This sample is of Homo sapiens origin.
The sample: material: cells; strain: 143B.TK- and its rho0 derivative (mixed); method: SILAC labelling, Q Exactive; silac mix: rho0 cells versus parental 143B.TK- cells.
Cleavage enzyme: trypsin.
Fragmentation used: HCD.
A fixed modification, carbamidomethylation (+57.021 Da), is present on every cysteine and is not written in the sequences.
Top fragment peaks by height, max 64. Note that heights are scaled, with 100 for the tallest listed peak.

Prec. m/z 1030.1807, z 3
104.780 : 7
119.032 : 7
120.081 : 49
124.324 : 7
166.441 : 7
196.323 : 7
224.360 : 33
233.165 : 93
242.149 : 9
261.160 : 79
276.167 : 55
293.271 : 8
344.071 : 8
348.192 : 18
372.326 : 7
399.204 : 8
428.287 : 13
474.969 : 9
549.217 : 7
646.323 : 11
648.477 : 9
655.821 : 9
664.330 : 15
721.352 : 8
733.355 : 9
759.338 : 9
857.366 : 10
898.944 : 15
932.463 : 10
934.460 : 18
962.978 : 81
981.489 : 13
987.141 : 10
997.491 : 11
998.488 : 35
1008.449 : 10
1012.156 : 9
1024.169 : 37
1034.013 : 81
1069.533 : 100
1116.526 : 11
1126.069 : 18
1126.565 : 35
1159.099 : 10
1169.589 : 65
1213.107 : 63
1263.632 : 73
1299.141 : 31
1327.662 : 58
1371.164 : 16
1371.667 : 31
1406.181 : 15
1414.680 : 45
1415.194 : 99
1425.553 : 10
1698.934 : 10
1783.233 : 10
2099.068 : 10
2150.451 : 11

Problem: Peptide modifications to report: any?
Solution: No modifications to list.

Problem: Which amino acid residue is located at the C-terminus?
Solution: R = arginine.

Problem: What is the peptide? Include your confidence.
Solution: FLSSGATSSLAAAGAGATTRPPPAQSPTGSDTR (confidence 0.99)

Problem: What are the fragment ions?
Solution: 1069.533 is y23²⁺ | 233.165 is a2 | 1034.013 is y22²⁺ | 962.978 is y20²⁺ | 261.160 is b2 | 1263.632 is y27²⁺ | 1169.589 is y25²⁺ | 1213.107 is y26²⁺ | 1327.662 is y29²⁺ | 276.167 is y2 | 120.081 is immonium F | 1414.680 is y31²⁺ | 1024.169 is precursor-H2O³⁺ | 998.488 is y21²⁺ | 1126.565 is b25-NH3²⁺ | 1371.667 is y30²⁺+i | 1299.141 is y28²⁺ | 1126.069 is y24²⁺ | 348.192 is b3 | 934.460 is y19²⁺ | 1371.164 is y30²⁺ | 664.330 is b7 | 898.944 is y18²⁺ | 1406.181 is y31-NH3²⁺ | 1116.526 is y11 | 646.323 is b7-H2O | 655.821 is y13²⁺ | 733.355 is y7

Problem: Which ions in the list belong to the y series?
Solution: y2, y7, y11, y13, y18, y19, y20, y21, y22, y23, y24, y25, y26, y27, y28, y29, y30 and y31.

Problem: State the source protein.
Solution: Anoctamin-8 (ANO8, Q9HCE9), residues 988 to 1020.